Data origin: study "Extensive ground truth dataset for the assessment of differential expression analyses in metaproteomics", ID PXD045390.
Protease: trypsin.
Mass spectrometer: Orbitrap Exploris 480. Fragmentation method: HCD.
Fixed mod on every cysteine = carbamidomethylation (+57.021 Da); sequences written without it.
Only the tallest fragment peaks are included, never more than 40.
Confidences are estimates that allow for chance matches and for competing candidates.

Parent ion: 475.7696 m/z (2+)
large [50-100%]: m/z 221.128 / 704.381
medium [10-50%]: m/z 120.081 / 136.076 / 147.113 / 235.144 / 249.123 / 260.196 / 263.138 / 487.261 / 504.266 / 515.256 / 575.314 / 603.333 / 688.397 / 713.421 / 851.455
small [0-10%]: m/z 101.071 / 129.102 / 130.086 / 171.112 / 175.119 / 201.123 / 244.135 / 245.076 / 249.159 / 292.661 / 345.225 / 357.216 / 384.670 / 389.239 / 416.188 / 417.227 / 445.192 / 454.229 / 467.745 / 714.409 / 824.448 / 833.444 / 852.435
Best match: VYLTELGR
Match confidence: 0.99
Competing matches: none
Modified residues: none
Molecular formula: C43H71N11O13
Intensity explained: 30%
Bond coverage: 5 of 7
Measured neutral mass: 949.525 Da
Residues whose order the peaks leave open: T4-E5, L6-G7
Explained peaks:
688.397	y6
235.144	a2
136.076	imm. Y
575.314	y5
851.455	y7
263.138	b2
175.119	y1
833.444	y7-H2O
417.227	y7-H2O++
345.225	y3
Likely also present: TFTVDELK, 2+, precursor 476.75. Ions: y1 147.113, b2 249.123, y2 260.196, y3 389.239, y4 504.266, y5 603.333, y6 704.381